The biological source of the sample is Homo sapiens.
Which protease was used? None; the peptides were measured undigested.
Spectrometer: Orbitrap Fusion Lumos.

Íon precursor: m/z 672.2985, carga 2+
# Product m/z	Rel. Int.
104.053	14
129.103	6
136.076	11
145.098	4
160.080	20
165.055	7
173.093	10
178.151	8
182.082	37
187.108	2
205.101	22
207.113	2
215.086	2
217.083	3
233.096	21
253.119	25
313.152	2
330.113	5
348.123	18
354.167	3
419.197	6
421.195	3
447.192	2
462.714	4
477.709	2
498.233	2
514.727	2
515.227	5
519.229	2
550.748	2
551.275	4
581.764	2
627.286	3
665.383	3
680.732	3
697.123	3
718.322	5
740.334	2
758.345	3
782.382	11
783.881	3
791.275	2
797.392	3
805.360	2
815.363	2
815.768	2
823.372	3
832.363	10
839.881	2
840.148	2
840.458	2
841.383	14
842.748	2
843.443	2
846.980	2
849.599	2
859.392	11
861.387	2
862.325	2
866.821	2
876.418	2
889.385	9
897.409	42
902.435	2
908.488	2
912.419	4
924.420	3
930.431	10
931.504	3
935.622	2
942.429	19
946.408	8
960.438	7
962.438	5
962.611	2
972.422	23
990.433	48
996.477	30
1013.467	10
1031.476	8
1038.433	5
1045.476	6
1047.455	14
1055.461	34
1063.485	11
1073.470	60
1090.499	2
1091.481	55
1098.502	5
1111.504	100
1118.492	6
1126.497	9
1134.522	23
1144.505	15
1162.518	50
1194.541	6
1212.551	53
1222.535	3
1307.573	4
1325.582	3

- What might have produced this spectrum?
  MTDVDRNGTTAY 99%

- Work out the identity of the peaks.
  Imm-M: 104.053
Imm-Y: 136.076
TA-CO internal: 145.098
TA internal: 173.093
y1: 182.082
a2: 205.101
b2-H2O: 215.086
TD internal: 217.083
b2: 233.096
y2: 253.119
b3-H2O: 330.113
b3: 348.123
y3: 354.167
a4: 419.197
b4: 447.192
b11 2+: 581.764
b6: 718.322
y7: 782.382
b7: 832.363
a8: 861.387
b8: 889.385
y8: 897.409
a9: 962.438
b9-H2O: 972.422
b9: 990.433
y9: 996.477
a10: 1063.485
b10-H2O: 1073.470
b10: 1091.481
y10: 1111.504
a11: 1134.522
b11-H2O: 1144.505
b11: 1162.518
y11-H2O: 1194.541
y11: 1212.551

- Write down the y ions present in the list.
  y1, y2, y3, y7, y8, y9, y10 and y11.

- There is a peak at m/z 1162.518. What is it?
  The ion b11 gives the peak at m/z 1162.518; it corresponds to the first 11 residues (MTDVDRNGTTA), charge 1+.

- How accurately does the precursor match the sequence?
  The deviation from the calculated m/z of 672.2984 is +0.1 ppm.